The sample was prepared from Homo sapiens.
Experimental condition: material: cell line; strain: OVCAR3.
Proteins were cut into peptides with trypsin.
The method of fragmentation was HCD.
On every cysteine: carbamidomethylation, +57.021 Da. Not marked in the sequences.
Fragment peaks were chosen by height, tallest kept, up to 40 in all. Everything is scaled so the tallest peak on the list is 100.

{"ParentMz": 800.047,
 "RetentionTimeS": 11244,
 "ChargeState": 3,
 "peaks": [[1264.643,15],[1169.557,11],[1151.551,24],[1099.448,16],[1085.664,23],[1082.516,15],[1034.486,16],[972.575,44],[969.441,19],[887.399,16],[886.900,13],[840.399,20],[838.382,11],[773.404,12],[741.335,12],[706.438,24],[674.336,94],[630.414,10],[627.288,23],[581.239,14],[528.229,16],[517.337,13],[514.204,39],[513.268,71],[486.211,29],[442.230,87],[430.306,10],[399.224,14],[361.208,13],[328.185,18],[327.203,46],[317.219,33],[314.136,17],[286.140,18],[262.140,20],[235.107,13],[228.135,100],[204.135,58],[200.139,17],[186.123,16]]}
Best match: [Carbamyl]-AIVDALPPPCESACTVPTDVDK - very high, 99%
Monoisotopic mass: 2397.1192 Da
Intensity explained: 56%
Source protein: Inorganic pyrophosphatase (PPA1, Q15181)
Residues: 261-282
Protein's organism: Homo sapiens
Precursor neutral mass: 2397.119 Da
Fragment assignments: 200.139 = a2, 228.135 = b2, 262.140 = y2, 286.140 = int. VDA, 314.136 = int. PTD, 327.203 = b3, 328.185 = int. IVD, 361.208 = y3, 399.224 = int. IVDA, 442.230 = b4, 513.268 = b5, 528.229 = int. PTDVD, 581.239 = int. PPPCE, 674.336 = y6, 773.404 = y7, 886.900 = y16++, 887.399 = y16++ M+1, 1034.486 = y9
Another precursor seems to contribute: DFNHINVELSLLGK [z=2] - 204.135 = y2, 317.219 = y3, 430.306 = y4, 514.204 = b4, 517.337 = y5, 627.288 = b5, 741.335 = b6, 840.399 = b7, 969.441 = b8, 972.575 = y9, 1085.664 = y10, 1169.557 = b10